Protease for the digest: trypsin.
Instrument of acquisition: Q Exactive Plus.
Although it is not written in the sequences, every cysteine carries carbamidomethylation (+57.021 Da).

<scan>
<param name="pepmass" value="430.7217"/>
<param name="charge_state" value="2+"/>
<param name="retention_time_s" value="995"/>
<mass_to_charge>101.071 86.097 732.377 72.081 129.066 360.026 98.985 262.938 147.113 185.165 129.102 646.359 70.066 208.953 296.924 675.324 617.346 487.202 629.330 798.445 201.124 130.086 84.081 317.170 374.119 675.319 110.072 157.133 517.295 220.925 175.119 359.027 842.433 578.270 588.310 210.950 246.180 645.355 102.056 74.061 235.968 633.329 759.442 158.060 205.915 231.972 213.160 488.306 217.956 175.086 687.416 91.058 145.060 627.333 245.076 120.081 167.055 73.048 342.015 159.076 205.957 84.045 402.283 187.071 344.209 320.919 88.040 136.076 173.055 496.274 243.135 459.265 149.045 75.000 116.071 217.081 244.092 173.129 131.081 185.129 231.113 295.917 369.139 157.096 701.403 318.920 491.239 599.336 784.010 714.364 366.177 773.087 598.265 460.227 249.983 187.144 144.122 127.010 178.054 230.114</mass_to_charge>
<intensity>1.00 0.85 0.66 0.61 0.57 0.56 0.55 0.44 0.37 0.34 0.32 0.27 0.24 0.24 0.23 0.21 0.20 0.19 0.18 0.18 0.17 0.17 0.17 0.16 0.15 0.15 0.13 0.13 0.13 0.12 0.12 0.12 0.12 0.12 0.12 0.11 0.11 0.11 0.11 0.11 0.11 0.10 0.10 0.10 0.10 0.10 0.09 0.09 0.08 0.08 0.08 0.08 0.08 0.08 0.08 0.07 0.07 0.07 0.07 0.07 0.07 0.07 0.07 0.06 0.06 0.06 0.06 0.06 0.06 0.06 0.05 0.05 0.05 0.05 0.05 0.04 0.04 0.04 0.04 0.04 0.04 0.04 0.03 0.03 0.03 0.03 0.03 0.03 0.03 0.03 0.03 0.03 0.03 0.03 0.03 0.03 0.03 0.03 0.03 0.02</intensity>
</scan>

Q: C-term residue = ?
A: Lysine (K)

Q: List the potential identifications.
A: GADEELVK
Conf.: secure, 98%

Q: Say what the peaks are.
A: y1 147.113 | y2 246.180 | y4 488.306 | y5 617.346 | y6 732.377 | b2 129.066 | b3 244.092 | y1-H2O 129.102 | y1-NH3 130.086 | y5-H2O 599.336 | y6-H2O 714.364 | a2 101.071 | int. DEE 374.119 | int. DEEL 487.202 | immonium V 72.081 | immonium E-H2O 84.045 | immonium K-NH3 84.081 | immonium L/I 86.097 | immonium D 88.040 | immonium E 102.056

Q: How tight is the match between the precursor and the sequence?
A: Computed m/z 430.7216, giving +0.2 ppm error.

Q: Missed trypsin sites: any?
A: Zero.

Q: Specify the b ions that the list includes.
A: b2 and b3.